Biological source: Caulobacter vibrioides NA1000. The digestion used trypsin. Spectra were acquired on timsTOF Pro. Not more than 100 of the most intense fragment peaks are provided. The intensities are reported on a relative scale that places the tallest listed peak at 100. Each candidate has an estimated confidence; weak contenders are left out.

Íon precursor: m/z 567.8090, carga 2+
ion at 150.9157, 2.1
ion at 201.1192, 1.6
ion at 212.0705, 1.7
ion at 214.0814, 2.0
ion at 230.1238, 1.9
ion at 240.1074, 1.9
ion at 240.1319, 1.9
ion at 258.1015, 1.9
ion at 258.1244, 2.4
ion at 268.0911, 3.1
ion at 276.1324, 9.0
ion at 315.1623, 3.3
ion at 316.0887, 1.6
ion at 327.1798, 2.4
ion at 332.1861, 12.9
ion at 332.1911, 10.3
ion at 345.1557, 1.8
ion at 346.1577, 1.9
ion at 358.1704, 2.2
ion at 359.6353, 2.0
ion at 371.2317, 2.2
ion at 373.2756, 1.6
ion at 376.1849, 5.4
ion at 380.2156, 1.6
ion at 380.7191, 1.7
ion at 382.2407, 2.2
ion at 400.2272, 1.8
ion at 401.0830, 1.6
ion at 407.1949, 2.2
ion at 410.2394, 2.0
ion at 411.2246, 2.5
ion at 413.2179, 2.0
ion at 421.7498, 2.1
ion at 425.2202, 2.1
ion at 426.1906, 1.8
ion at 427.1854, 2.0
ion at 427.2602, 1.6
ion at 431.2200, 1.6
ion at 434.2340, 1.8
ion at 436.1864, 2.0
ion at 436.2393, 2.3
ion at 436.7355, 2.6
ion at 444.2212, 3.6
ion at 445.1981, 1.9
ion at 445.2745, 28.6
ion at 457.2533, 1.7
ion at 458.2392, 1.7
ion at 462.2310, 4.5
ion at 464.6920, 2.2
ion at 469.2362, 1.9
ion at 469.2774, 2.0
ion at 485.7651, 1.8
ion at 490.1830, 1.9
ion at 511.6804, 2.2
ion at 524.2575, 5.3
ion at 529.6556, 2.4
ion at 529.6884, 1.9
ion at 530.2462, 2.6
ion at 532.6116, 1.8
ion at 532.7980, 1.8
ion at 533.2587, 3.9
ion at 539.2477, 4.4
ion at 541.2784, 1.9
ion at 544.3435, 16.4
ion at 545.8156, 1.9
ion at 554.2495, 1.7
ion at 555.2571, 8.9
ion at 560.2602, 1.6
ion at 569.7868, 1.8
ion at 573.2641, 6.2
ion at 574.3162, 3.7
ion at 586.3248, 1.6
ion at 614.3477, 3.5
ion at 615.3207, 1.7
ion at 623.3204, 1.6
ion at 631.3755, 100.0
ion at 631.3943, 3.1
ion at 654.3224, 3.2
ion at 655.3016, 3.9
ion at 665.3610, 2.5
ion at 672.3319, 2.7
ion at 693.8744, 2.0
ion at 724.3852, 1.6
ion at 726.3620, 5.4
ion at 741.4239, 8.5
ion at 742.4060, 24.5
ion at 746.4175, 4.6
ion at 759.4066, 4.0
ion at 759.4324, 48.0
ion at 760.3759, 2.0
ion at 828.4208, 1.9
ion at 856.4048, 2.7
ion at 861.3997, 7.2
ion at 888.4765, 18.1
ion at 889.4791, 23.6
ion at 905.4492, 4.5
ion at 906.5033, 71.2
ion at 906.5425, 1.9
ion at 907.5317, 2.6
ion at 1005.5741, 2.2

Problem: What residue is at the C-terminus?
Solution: It is lysine (K).

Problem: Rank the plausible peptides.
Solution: EVFQSVIGQK
How sure: near certain, 99%
Competing matches: none in contention

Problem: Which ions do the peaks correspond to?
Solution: 276.1324: internal FQ, 315.1623: y3-NH3, 332.1911: y3, 358.1704: b3-H2O, 376.1849: b3, 380.2156: y7²⁺, 445.2745: y4, 462.2310: internal VFQS, 544.3435: y5, 573.2641: b5-H2O, 614.3477: y6-NH3, 631.3755: y6, 672.3319: b6-H2O, 741.4239: y7-H2O, 742.4060: y7-NH3, 759.4324: y7, 889.4791: y8-NH3, 906.5033: y8, 1005.5741: y9

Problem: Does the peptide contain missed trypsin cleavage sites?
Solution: Missed cleavages: none.

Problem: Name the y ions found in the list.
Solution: y3, y4, y5, y6, y7, y8 and y9.